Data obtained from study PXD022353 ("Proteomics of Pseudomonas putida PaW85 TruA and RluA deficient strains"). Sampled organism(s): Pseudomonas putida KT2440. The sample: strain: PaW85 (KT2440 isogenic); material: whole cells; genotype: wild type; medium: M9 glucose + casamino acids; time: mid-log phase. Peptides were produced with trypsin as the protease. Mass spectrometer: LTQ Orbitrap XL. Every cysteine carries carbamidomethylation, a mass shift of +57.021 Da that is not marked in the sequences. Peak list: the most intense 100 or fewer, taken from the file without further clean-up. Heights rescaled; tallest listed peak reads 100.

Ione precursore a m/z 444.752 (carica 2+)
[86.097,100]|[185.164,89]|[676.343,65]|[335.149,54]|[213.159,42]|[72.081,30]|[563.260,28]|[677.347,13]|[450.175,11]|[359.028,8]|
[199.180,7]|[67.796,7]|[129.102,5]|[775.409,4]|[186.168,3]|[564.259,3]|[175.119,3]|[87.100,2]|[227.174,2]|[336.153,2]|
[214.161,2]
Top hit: LVILDCR
Chance of being right: 99%
Mods: only the fixed ones; Molecular formula: C38H69N11O11S; Cleavages seen: 6 of 6; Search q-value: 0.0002; Species: Pseudomonas putida; Observed mass: 887.489 Da
Labelled peaks:
* 175.119 = y1
* 335.149 = y2
* 450.175 = y3
* 563.260 = y4
* 676.343 = y5
* 775.409 = y6
* 213.159 = b2
* 185.164 = a2
* 199.180 = internal-IL-CO
* 227.174 = internal-IL
* 72.081 = immonium V
* 86.097 = immonium L/I
* 87.100 = immonium L/I iso1
* 186.168 = a2 iso1
* 214.161 = b2 iso1
* 336.153 = y2 iso1
* 564.259 = y4 iso1
* 677.347 = y5 iso1